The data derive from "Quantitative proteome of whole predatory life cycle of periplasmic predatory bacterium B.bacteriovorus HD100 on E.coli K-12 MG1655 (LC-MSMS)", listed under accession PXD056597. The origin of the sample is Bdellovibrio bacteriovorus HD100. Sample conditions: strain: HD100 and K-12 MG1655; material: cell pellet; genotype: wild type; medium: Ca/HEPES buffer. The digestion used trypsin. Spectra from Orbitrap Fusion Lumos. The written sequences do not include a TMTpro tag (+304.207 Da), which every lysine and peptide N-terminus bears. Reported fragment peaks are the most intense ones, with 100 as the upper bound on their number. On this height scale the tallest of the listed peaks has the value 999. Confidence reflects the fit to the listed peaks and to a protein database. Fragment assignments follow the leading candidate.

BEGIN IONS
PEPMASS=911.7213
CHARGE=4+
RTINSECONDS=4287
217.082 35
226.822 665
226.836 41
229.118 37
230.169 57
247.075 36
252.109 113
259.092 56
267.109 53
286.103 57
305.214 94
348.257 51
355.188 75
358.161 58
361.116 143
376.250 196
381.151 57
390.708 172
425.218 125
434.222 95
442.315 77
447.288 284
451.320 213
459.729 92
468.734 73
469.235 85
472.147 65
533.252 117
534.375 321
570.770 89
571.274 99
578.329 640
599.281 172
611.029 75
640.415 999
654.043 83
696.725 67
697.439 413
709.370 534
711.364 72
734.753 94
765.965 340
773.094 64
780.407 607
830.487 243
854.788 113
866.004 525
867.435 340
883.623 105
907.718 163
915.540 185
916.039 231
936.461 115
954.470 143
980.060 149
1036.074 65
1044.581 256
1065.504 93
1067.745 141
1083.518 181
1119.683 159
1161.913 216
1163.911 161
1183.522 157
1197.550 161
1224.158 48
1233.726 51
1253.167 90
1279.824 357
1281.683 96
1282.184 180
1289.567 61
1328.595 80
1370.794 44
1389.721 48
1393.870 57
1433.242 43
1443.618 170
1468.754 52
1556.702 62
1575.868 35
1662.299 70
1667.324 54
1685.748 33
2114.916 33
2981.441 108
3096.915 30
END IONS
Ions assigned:
y1 +K 451.320
y2 +K 883.623
y2(2+) 442.315
y4 +AI 1067.745
y4(2+) 534.375
y6 +PD 1279.824
y6(2+) 640.415
y7 +N 1393.870
y7(2+) 697.439
y8(2+) +H 765.965
y9(2+) +E 830.487
y10(2+) +A 866.004
y11(2+) +V 915.540
y12(2+) +E 980.060
y13(2+) +E 1044.581
y13(3+) 696.725
y16(2+) +MDI 1224.158
b1 +A 376.250
b2 +A 447.288
b3 +M 578.329
b4 +M 709.370
b5 +A 780.407
b6 +S 867.435
b7 +S 954.470
b8 +E 1083.518
b10 +GG 1197.550
b11 +M 1328.595
b12 +D 1443.618
b13 +I 1556.702
b14 +E 1685.748
y13-17(2+) 1036.074
b7-18 936.461
b8-18 1065.504
a1 348.257
internal SE 217.082
internal DI 229.118
internal MD 247.075
internal HN 252.109
internal EE 259.092
internal EH 267.109
internal DIE 358.161
internal GGMD 361.116
internal EHN 381.151
intact tag 305.214
y11(2+) iso1 916.039
Candidate sequences: {"AAMMASSEGGMDIEEVAEHNPDAIKK": "99%"}
Elemental formula: C136[13C]21H258N34[15N]6O51S3
Mass error: +1.3 ppm
Share of listed intensity explained: 67%
Backbone bonds with an ion: 22 of 25
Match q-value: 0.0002
Taxon: Bdellovibrio bacteriovorus
Observed mass: 3642.856 Da
Order not fixed by the main ion series: P21-D22, A23-I24